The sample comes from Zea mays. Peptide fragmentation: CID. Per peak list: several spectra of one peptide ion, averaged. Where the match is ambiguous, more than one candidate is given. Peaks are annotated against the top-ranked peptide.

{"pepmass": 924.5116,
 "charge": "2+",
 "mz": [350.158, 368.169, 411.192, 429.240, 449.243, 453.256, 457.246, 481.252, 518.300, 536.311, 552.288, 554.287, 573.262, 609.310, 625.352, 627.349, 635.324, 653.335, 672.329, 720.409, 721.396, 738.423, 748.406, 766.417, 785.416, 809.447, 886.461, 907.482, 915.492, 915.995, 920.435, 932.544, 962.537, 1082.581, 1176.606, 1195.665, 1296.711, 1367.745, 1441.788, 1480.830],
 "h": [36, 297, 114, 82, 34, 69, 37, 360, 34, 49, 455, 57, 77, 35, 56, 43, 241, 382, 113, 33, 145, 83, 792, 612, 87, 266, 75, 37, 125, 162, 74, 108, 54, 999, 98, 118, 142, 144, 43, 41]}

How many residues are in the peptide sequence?
18 amino acid residues.

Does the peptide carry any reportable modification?
Modifications to report: none.

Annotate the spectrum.
457.246	y4
627.349	y6 +GI
785.416	y8 +GT
886.461	y9 +T
1082.581	y11 +PV
1195.665	y12 +I
1296.711	y13 +T
1367.745	y14 +A
1480.830	y15 +L
809.447	y16²⁺ +H
368.169	b3 +MVH
481.252	b4 +L
552.288	b5 +A
653.335	b6 +T
766.417	b7 +I
962.537	b9 +PV
350.158	b3-H2O
635.324	b6-H2O
748.406	b7-H2O
453.256	a4
738.423	a7
915.492	p-H2O²⁺
915.995	p-NH3²⁺

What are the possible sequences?
1) MVHLATIPVTGTGINPAR: 0.99

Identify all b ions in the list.
b3, b4, b5, b6, b7 and b9.